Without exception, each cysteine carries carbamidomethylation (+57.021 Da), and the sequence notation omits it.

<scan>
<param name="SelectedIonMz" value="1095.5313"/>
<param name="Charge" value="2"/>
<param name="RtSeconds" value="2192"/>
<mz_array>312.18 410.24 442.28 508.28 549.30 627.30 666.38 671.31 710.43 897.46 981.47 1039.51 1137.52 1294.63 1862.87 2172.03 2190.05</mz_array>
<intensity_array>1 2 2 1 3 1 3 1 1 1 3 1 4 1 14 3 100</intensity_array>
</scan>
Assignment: IDVPQIACGVTYTTEETHR, probability 0.90
Calculated mass: 2189.0423 Da | Error: +2.6 ppm | Intensity explained: 90% | Backbone bonds with an ion: 7 of 18 | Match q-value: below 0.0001 | Taxon: Caulobacter vibrioides | Measured neutral mass: 2189.048 Da | Order not shown by the fragments: I1-D2, P4-I6, A7-C8, G9-V10, T11-T14, E15-T17, H18-R19
Annotated peaks: 312.18 (y2), 666.38 (b6), 671.31 (y5), 897.46 (b8), 981.47 (y17^2), 1137.52 (y9), 1862.87 (y16), 2190.05 (prec)

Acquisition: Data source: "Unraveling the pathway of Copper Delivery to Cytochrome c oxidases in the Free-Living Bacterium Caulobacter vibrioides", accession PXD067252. The origin of the sample is Caulobacter vibrioides NA1000. Sample conditions: strain: NA1000; material: whole cells. Digestion: trypsin. Instrument of acquisition: timsTOF Pro.